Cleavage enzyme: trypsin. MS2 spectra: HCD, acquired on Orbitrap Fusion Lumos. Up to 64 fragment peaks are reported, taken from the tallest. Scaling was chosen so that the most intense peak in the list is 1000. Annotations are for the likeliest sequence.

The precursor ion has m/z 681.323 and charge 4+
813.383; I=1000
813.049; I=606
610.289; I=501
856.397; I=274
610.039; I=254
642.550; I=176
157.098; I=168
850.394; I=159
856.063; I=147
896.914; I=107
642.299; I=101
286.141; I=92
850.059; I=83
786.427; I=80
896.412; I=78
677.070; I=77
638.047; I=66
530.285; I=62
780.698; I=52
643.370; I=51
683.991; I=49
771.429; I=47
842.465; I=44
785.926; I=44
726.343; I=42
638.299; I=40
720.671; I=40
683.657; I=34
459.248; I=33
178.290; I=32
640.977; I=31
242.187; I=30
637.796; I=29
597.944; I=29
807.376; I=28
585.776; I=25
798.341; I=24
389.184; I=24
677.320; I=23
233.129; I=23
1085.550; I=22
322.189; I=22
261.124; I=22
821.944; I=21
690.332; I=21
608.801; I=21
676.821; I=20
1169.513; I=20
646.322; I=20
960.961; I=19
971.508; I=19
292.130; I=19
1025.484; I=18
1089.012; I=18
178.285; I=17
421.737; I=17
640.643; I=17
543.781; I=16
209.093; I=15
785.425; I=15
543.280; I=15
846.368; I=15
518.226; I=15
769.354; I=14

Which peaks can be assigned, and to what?
y2+ +FR	322.189
y3+ +H	459.248
y4+ +A	530.285
y5+ +L	643.370
y6+ +Q	771.429
y7+ +A	842.465
y7++	421.737
y8+ +E	971.508
y9+ +N	1085.550
y9++	543.280
y10++ +M	608.801
y11++ +Y	690.332
y15++	896.412
y15+++	597.944
y16+++ +K	640.643
y17+++ +E	683.657
y18++ +Q	1089.012
y18+++	726.343
y19+++ +Y	780.698
y20+++ +P	813.049
y20++++	610.039
y21+++ +E	856.063
y21++++	642.299
b2+ +GV	157.098
b3+ +E	286.141
b22+++	850.059
p-H2O++++	676.821
p-NH3++++	677.070
internal-PYQ	389.184
internal-EPYQ	518.226
internal-PYQEK	646.322
y9++ isotope	543.781
y20++++ isotope	610.289
y16+++ isotope	640.977
y21++++ isotope	642.550
p-NH3++++ isotope	677.320
y17+++ isotope	683.991
y20+++ isotope	813.383
b22+++ isotope	850.394
y21+++ isotope	856.397
y15++ isotope	896.914

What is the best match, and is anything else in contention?
1) GVEPYQEKPGEEYMNEAQLAHFR (confident)